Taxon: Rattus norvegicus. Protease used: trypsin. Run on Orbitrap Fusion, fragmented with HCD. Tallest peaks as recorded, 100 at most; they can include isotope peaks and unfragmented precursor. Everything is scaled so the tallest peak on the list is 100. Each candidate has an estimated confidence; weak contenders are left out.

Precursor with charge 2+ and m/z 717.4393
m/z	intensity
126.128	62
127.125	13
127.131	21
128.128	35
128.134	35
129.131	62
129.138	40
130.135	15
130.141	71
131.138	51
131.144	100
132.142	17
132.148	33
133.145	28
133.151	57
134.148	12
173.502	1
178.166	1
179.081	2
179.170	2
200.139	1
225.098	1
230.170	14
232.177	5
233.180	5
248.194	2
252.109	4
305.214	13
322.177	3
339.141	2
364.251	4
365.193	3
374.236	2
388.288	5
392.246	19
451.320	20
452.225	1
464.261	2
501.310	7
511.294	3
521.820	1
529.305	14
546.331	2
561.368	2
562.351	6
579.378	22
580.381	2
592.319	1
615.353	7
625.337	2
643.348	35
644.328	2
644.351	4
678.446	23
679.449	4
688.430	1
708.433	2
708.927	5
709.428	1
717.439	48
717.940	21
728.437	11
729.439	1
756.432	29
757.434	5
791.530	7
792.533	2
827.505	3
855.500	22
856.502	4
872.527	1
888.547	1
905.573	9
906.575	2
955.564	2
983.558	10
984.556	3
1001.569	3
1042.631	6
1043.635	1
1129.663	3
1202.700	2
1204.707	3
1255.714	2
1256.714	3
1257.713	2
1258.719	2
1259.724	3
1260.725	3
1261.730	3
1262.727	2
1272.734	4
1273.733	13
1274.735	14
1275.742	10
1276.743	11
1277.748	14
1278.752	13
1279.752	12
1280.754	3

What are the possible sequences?
[TMTpro]-SHNIVQK[TMTpro] 0.99

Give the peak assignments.
451.32 [y1], 579.38 [y2], 678.45 [y3], 791.53 [y4], 905.57 [y5], 1042.63 [y6], 521.82 [y6++], 392.25 [b1], 529.31 [b2], 643.35 [b3], 756.43 [b4], 855.50 [b5], 983.56 [b6], 561.37 [y2-H2O], 562.35 [y2-NH3], 888.55 [y5-NH3], 511.29 [b2-H2O], 625.34 [b3-H2O], 364.25 [a1], 501.31 [a2], 615.35 [a3], 728.44 [a4], 827.51 [a5], 955.56 [a6], 708.43 [prec-H2O++], 708.93 [prec-NH3++], 717.44 [prec++], 252.11 [int(HN)], 365.19 [int(HNI)], 464.26 [int(HNIV)], 305.21 [cleaved tag], 126.13 [reporter ion], 127.13 [reporter ion], 127.13 [reporter ion], 128.13 [reporter ion], 128.13 [reporter ion], 129.13 [reporter ion], 129.14 [reporter ion], 130.14 [reporter ion], 130.14 [reporter ion], 131.14 [reporter ion], 131.14 [reporter ion], 132.14 [reporter ion], 132.15 [reporter ion], 133.15 [reporter ion], 133.15 [reporter ion], 134.15 [reporter ion], 580.38 [y2 isotope], 644.35 [b3 isotope], 679.45 [y3 isotope], 709.43 [prec-NH3++ isotope], 717.94 [prec++ isotope], 729.44 [a4 isotope], 757.43 [b4 isotope], 792.53 [y4 isotope], 856.50 [b5 isotope], 906.58 [y5 isotope], 984.56 [b6 isotope], 1043.64 [y6 isotope]